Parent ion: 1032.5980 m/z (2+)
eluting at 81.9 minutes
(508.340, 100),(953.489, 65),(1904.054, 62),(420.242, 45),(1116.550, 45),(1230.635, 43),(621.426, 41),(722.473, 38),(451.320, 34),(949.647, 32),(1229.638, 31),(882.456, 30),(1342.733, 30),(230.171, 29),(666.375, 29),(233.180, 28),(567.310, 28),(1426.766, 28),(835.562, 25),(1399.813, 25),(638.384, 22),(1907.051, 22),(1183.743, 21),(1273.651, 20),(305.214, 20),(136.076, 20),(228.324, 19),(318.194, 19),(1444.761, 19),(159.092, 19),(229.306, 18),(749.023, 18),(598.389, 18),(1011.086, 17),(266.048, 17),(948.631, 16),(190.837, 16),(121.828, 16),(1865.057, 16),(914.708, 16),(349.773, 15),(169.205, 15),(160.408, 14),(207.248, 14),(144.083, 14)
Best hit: [TMTpro]-DFVSEAYLITLGK[TMTpro] 0.50 or [TMTpro]-DFVSEAYLLTLGK[TMTpro] 0.50
The sequence fits with Ile and with Leu.
Observed mass: 2063.181 Da
Fragment annotation (top candidate): 136.076 imm(Y), 305.214 tag ion, 420.242 b1, 451.320 y1, 508.340 y2, 567.310 b2, 621.426 y3, 638.384 a3, 666.375 b3, 722.473 y4, 835.562 y5, 882.456 b5, 948.631 y6, 953.489 b6, 1116.550 b7, 1229.638 b8, 1230.635 b8 iso1, 1342.733 b9

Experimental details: Organism(s): Mus musculus. Conditions of this sample: extract: streptavidin-enriched biotinylated proteins; fraction: fraction 9. Digestion of the proteins employed trypsin. Ion dissociation was performed by HCD.